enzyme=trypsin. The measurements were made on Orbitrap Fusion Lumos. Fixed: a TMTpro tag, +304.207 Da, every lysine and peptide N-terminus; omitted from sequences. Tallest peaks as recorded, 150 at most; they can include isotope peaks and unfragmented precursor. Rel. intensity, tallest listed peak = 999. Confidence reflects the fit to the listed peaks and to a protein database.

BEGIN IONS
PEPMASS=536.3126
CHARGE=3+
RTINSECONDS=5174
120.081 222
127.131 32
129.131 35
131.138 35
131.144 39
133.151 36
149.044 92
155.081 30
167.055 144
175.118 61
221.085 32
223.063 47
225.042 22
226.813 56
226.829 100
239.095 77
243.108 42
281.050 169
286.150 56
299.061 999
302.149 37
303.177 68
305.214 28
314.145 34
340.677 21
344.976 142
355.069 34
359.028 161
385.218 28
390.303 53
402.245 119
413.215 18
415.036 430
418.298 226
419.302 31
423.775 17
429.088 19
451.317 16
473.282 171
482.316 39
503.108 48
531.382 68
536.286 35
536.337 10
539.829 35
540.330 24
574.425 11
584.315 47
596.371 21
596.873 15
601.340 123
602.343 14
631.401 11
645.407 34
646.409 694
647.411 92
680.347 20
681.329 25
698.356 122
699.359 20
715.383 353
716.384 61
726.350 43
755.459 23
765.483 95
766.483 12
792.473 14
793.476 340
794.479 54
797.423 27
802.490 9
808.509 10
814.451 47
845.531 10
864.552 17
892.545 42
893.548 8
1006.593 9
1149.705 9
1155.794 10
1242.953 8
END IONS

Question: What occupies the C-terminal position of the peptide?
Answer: Arginine [R].

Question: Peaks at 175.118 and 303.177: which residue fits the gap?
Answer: Gap: 128.059 | Match: glutamine (Q) | Residue mass: 128.059

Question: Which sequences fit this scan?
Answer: ILDFVNQAVQR - near certain, 99%

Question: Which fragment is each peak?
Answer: imm. F at 120.081; tag reporter at 127.131; tag reporter at 129.131; tag reporter at 131.138; tag reporter at 131.144; tag reporter at 133.151; y1 at 175.118; int(NQ) at 243.108; y2-NH3 at 286.150; y2 at 303.177; cleaved tag at 305.214; int(NQA) at 314.145; y3-NH3 at 385.218; a1 at 390.303; y3 at 402.245; int(VNQA) at 413.215; b1 at 418.298; b1 iso1 at 419.302; y4 at 473.282; b2 at 531.382; y5-NH3 at 584.315; y5 at 601.340; y5 iso1 at 602.343; b3 at 646.409; b3 iso1 at 647.411; y6-NH3 at 698.356; y6-NH3 iso1 at 699.359; y6 at 715.383; y6 iso1 at 716.384; a4 at 765.483; a4 iso1 at 766.483; b4 at 793.476; b4 iso1 at 794.479; y7-NH3 at 797.423; y7 at 814.451; a5 at 864.552; b5 at 892.545; b5 iso1 at 893.548; b6 at 1006.593

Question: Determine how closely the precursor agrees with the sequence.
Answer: The expected m/z is 536.3127, making the error -0.2 ppm.